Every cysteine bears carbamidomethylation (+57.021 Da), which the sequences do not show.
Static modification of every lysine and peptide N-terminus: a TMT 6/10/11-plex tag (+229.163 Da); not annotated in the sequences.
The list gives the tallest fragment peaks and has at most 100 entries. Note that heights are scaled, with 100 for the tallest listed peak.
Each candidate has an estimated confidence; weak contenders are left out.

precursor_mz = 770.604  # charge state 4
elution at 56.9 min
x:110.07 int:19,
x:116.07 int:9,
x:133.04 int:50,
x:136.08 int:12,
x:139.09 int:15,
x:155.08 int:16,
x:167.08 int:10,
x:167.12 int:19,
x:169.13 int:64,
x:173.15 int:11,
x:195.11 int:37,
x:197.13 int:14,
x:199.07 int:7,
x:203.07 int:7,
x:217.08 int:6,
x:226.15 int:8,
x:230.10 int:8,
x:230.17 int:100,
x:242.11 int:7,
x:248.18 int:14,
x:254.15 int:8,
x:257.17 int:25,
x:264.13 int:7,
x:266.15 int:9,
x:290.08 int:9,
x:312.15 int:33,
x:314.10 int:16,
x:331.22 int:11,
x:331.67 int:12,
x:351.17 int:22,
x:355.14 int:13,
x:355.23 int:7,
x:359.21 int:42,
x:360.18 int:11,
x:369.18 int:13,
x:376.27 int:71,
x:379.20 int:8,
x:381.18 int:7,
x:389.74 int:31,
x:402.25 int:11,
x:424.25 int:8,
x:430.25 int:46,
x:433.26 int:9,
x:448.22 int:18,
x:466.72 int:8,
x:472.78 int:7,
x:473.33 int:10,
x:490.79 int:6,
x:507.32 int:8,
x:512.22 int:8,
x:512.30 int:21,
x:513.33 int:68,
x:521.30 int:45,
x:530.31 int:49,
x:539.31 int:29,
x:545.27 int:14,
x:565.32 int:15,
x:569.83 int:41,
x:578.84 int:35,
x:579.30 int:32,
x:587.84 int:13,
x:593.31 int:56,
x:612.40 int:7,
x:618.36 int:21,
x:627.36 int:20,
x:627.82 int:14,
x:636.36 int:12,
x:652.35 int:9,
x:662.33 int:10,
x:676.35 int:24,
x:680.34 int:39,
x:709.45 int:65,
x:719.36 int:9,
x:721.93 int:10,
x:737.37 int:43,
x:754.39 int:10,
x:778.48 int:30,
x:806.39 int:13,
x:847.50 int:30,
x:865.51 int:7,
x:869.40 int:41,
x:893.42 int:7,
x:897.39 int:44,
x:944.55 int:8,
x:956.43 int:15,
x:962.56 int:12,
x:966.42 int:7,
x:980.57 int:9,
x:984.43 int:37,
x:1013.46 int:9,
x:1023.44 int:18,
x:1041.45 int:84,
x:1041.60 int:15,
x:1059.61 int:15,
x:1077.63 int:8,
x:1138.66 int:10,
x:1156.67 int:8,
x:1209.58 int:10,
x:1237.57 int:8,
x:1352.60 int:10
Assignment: EAYSGCSGPVDSECPPPPSS[Phospho]PVHK - 99%
Molecular formula: C123[13C]8H202N31[15N]2O46PS2 | Protein's organism: Homo sapiens
Fragment ions: 376.27 -> y(1); 513.33 -> y(2); 257.17 -> y(2)(2+); 612.40 -> y(3); 709.45 -> y(4); 355.23 -> y(4)(2+); 579.30 -> y(8)(2+); 627.82 -> y(9)(2+); 676.35 -> y(10)(2+); 359.21 -> b(1); 430.25 -> b(2); 593.31 -> b(3); 680.34 -> b(4); 737.37 -> b(5); 897.39 -> b(6); 984.43 -> b(7); 1041.45 -> b(8); 1237.57 -> b(10); 1352.60 -> b(11); 778.48 -> y(5)-98; 389.74 -> y(5)-98(2+); 865.51 -> y(6)-98; 433.26 -> y(6)-98(2+); 962.56 -> y(7)-98; 1059.61 -> y(8)-98; 530.31 -> y(8)-98(2+); 1156.67 -> y(9)-98; 578.84 -> y(9)-98(2+); 627.36 -> y(10)-98(2+); 662.33 -> b(4)-18; 719.36 -> b(5)-18; 966.42 -> b(7)-18; 1023.44 -> b(8)-18; 331.22 -> a(1); 402.25 -> a(2); 565.32 -> a(3); 652.35 -> a(4); 869.40 -> a(6); 956.43 -> a(7); 1013.46 -> a(8); 1209.58 -> a(10); 155.08 -> int GP; 167.12 -> int PP-28; 169.13 -> int PV-28; 195.11 -> int PP; 197.13 -> int PV; 199.07 -> int SE-18; 203.07 -> int DS; 217.08 -> int SE; 242.11 -> int SGP; 254.15 -> int GPV; 290.08 -> int EC; 312.15 -> int PVD; 355.14 -> int CPP; 369.18 -> int GPVD; 379.20 -> int PPPS; 110.07 -> Imm-H; 133.04 -> Imm-C(cam); 136.08 -> Imm-Y; 230.17 -> cleaved tag

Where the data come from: The sample was obtained from Homo sapiens. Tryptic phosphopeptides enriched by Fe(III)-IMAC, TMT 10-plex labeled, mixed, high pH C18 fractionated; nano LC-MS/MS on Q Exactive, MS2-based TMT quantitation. Recorded for this sample: material: biliary tract cancer cells; strain: KKU-100; time: 15 min; extract: Fe(III)-IMAC phosphopeptide enrichment. Cleaved with trypsin. Spectra from Q Exactive.